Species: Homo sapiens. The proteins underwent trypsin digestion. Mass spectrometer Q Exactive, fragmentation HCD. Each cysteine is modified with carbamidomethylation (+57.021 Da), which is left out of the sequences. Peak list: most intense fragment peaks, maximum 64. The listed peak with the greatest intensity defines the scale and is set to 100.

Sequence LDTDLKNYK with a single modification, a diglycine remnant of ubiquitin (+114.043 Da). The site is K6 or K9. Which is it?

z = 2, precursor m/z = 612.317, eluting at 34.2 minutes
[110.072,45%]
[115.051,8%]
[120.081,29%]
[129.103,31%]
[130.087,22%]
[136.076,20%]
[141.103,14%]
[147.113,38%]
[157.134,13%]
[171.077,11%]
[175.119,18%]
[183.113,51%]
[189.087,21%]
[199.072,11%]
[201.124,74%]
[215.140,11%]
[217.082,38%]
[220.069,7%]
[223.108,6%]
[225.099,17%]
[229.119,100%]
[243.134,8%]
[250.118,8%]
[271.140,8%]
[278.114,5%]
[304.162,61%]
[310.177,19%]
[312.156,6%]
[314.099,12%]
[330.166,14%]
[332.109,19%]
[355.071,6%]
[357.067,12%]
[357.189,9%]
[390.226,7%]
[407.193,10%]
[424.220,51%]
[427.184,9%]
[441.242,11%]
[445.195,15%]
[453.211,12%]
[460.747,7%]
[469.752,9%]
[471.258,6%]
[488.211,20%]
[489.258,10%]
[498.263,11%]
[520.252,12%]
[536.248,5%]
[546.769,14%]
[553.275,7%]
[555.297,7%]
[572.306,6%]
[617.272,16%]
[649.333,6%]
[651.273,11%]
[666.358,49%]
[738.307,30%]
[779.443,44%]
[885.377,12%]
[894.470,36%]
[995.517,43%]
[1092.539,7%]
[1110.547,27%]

Modified at K6: LDTDLK[+114.0429]NYK. The ions y1 at 147.113 and y2 at 310.177 fit K6 and not K9.

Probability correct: 99%
Fragment annotation: {"y1": 147.113, "y2": 310.177, "y3": 424.220, "y4": 666.358, "y5": 779.443, "y5²⁺": 390.226, "y6": 894.470, "y7": 995.517, "y7²⁺": 498.263, "y8": 1110.547, "b2": 229.119, "b3": 330.166, "b4": 445.195, "y1-H2O": 129.103, "y1-NH3": 130.087, "y3-NH3": 407.193, "y4-NH3": 649.333, "y7-H2O²⁺": 489.258, "y8-H2O": 1092.539, "y8-H2O²⁺": 546.769, "b3-H2O": 312.156, "b4-H2O": 427.184, "a2": 201.124, "int. DT-CO": 189.087, "int. DT-H2O": 199.072, "int. DT": 217.082, "int. NY-CO": 250.118, "int. NY": 278.114, "int. DTD-H2O": 314.099, "int. DTD": 332.109, "int. K[+114.0429]N": 357.189, "int. DLK[+114.0429]": 471.258, "int. K[+114.0429]NY": 520.252, "int. TDLK[+114.0429]": 572.306, "Imm-Y": 136.076}